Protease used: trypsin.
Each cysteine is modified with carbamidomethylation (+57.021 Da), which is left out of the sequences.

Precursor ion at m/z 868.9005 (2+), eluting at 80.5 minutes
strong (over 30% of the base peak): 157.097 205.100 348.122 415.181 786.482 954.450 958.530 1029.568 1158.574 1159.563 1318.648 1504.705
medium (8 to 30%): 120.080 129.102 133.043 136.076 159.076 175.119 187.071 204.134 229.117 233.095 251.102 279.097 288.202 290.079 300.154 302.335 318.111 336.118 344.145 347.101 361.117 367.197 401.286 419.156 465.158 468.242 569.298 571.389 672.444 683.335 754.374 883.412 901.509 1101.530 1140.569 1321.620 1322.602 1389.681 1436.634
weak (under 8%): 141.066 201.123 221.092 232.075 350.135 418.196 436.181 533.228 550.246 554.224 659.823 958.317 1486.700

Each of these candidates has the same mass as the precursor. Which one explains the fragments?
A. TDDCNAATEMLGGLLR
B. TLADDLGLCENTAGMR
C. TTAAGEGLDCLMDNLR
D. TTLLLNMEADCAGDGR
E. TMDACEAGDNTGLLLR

Select E (TMDACEAGDNTGLLLR).

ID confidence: near certain, 99%
Peak annotations: 175.119 = y1 | 288.202 = y2 | 401.286 = y3 | 571.389 = y5 | 672.444 = y6 | 786.482 = y7 | 901.509 = y8 | 958.530 = y9 | 1029.568 = y10 | 1318.648 = y12 | 659.823 = y12++ | 1389.681 = y13 | 1504.705 = y14 | 233.095 = b2 | 348.122 = b3 | 419.156 = b4 | 1486.700 = y14-H2O | 205.100 = a2 | 141.066 = int TG-H2O | 159.076 = int TG | 187.071 = int DA | 232.075 = int AC | 290.079 = int CE | 318.111 = int MDA | 347.101 = int DAC | 361.117 = int ACE | 133.043 = imm C(cam)